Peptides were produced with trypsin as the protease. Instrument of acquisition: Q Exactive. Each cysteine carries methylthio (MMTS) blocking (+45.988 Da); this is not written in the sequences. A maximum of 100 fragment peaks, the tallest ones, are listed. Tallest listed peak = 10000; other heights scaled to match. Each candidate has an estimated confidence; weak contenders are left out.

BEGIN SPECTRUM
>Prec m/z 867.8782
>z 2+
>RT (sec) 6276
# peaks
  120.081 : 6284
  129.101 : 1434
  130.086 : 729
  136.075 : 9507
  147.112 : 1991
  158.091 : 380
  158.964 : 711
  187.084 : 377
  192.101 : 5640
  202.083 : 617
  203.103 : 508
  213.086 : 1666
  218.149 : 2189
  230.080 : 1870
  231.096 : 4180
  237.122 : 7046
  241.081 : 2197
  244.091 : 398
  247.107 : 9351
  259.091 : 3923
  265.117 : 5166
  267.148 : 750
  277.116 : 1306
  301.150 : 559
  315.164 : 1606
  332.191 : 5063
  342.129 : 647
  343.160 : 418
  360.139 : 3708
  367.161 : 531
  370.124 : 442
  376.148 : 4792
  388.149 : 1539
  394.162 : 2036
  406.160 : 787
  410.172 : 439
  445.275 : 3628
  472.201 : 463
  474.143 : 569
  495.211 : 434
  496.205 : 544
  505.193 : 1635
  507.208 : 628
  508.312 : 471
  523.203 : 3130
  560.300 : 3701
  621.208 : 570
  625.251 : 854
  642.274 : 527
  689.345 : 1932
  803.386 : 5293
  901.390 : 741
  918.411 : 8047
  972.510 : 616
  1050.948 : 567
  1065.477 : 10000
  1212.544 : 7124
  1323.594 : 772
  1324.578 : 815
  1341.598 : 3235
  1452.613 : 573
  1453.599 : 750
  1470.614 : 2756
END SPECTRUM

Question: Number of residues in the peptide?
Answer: It has 14 residues.

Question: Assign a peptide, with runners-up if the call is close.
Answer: YTEEFFDNEDLNAK
Reliability: 99%

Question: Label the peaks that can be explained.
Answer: 1065.477 -> y9 | 136.075 -> Y immonium | 247.107 -> b2-H2O | 918.411 -> y8 | 1212.544 -> y10 | 237.122 -> a2 | 120.081 -> F immonium | 803.386 -> y7 | 265.117 -> b2 | 332.191 -> y3 | 376.148 -> b3-H2O | 231.096 -> int(TE) | 259.091 -> int(EE) | 360.139 -> int(TEE) | 560.300 -> y5 | 445.275 -> y4 | 1341.598 -> y11 | 523.203 -> b4 | 241.081 -> int(EE-H2O) | 218.149 -> y2 | 394.162 -> b3 | 147.112 -> y1 | 689.345 -> y6 | 213.086 -> int(TE-H2O) | 505.193 -> b4-H2O | 315.164 -> y3-NH3 | 388.149 -> int(EEF-H2O) | 129.101 -> y1-H2O | 277.116 -> int(EF) | 406.160 -> int(EEF) | 1453.599 -> y12-NH3 | 901.390 -> y8-NH3 | 130.086 -> y1-NH3 | 342.129 -> int(TEE-H2O) | 507.208 -> int(TEEF) | 1452.613 -> y12-H2O | 474.143 -> int(DNED) | 203.103 -> int(TE-CO) | 472.201 -> int(NEDL) | 410.172 -> int(FFD) | 343.160 -> int(DLN) | 244.091 -> int(NE)

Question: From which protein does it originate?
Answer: Alpha-1,2-mannosyltransferase MNN2 (MNN2, P38069), residues 479 to 492.

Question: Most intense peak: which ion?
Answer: The identity of the m/z 1065.477 peak is y9: the last 9 residues (FDNEDLNAK), charge 1+.